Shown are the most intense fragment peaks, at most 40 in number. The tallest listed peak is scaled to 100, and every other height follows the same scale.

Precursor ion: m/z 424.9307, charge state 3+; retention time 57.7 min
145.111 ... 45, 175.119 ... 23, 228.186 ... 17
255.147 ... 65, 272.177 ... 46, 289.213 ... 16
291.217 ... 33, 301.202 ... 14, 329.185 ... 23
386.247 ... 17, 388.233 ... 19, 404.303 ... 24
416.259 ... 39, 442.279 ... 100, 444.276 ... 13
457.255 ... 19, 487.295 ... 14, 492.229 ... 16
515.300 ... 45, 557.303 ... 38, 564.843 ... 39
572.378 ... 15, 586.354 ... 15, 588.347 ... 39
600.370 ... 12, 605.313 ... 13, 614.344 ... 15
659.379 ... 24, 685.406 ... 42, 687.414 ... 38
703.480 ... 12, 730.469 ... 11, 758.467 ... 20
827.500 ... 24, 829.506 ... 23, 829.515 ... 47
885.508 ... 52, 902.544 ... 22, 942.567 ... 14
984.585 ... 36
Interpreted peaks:
  175.12 y1
  442.28 y4
  557.30 y5
  829.51 y6
  942.57 y7
  416.26 b5++
  902.54 b6
  255.15 y2-NH3
  984.59 b7-NH3
  588.35 int SIK(itraq4)D
  145.11 tag ion
Leading candidate: (itraq4)-VSIK(itraq4)DAVPR
Estimated probability: 99%
Modifications: an iTRAQ 4-plex tag on the N-terminus and an iTRAQ 4-plex tag on K4; Formula: C51[13C]6H101N15[15N]2O15; Error: -8.0 ppm; Bond coverage: 6 of 8; Taxon: Acidithiobacillus ferrooxidans; Observed mass: 1271.770 Da

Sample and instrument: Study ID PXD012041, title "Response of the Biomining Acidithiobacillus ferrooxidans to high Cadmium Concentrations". Sample organism: Acidithiobacillus ferrooxidans ATCC 53993. Sample details: strain: ATCC 53993; material: cells; itraq mix: control (114), adapted to 100 mM CdSO4 (115), 60 min shock in 75 mM CdSO4 (116). Digest: trypsin. Instrument used: TripleTOF 5600.